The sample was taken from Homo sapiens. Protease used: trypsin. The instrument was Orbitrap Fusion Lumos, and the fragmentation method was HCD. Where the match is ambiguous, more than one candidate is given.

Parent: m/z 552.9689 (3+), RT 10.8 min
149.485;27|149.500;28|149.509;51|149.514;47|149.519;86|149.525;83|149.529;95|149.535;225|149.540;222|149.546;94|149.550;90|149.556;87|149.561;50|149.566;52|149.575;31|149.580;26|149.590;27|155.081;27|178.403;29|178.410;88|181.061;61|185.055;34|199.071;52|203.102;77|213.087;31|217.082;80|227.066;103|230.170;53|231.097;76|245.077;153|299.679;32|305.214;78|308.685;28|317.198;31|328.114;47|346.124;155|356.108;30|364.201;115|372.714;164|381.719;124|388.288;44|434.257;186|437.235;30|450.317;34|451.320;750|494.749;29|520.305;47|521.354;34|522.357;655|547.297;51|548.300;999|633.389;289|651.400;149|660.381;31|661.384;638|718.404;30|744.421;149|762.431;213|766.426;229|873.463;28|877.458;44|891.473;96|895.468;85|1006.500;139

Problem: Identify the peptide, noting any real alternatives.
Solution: [TMTpro]-ENITEDEAK[TMTpro] (prob. 99%)

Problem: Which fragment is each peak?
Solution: internal TE-CO (203.10) | internal TE-H2O (213.09) | internal ED-CO (217.08) | internal ED-H2O (227.07) | internal TE (231.10) | internal ED (245.08) | whole tag (305.21) | y3-H2O++ (317.20) | internal TED-H2O (328.11) | internal TED (346.12) | b1 (434.26) | y1 (451.32) | a2 (520.31) | y2 (522.36) | precursor-NH3+++ (547.30) | b2 (548.30) | a3 (633.39) | y3 (651.40) | b3 (661.38) | b4-H2O (744.42) | b4 (762.43) | y4 (766.43) | b5-H2O (873.46) | y5-H2O (877.46) | b5 (891.47) | y5 (895.47) | b6 (1006.50)

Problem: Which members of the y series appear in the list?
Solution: y1, y2, y3, y4 and y5.